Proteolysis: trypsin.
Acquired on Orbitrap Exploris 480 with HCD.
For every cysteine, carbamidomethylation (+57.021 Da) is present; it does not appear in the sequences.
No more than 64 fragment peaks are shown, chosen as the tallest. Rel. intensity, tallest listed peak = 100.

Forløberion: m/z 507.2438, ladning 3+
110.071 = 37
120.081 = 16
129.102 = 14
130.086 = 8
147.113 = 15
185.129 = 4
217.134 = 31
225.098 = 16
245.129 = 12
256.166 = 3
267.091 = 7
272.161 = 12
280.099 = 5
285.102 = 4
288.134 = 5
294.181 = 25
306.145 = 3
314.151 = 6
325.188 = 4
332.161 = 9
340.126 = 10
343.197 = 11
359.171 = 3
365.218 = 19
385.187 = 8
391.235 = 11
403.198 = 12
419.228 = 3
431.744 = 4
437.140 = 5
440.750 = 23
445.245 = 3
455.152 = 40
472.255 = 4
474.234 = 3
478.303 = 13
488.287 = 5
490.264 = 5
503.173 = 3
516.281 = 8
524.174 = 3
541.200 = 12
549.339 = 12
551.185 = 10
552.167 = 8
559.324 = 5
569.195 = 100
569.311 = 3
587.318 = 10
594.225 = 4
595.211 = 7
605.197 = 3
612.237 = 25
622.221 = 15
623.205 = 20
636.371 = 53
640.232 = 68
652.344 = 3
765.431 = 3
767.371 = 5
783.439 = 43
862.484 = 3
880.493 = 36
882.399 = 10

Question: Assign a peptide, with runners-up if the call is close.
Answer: HSDDNAPFSALAFK
Certainty: 99%

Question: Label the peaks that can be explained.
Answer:
| m/z | ion |
|---|---|
| 110.071 | H immonium |
| 120.081 | F immonium |
| 129.102 | y1-H2O |
| 130.086 | y1-NH3 |
| 147.113 | y1 |
| 185.129 | int(AL) |
| 217.134 | int(PF-CO) |
| 225.098 | b2 |
| 245.129 | int(PF) |
| 256.166 | int(ALA) |
| 272.161 | int(SAL) |
| 285.102 | b5++ |
| 288.134 | int(FSA-H2O) |
| 294.181 | y2 |
| 306.145 | int(FSA) |
| 314.151 | int(PFS-H2O) |
| 332.161 | int(PFS) |
| 340.126 | b3 |
| 343.197 | int(SALA) |
| 365.218 | y3 |
| 403.198 | int(APFS) |
| 419.228 | int(FSAL) |
| 431.744 | y8-H2O++ |
| 437.140 | b4-H2O |
| 440.750 | y8++ |
| 455.152 | b4 |
| 478.303 | y4 |
| 516.281 | int(PFSAL) |
| 541.200 | a5 |
| 549.339 | y5 |
| 551.185 | b5-H2O |
| 552.167 | b5-NH3 |
| 569.195 | b5 |
| 587.318 | int(PFSALA) |
| 612.237 | a6 |
| 622.221 | b6-H2O |
| 623.205 | b6-NH3 |
| 636.371 | y6 |
| 640.232 | b6 |
| 765.431 | y7-H2O |
| 783.439 | y7 |
| 862.484 | y8-H2O |
| 880.493 | y8 |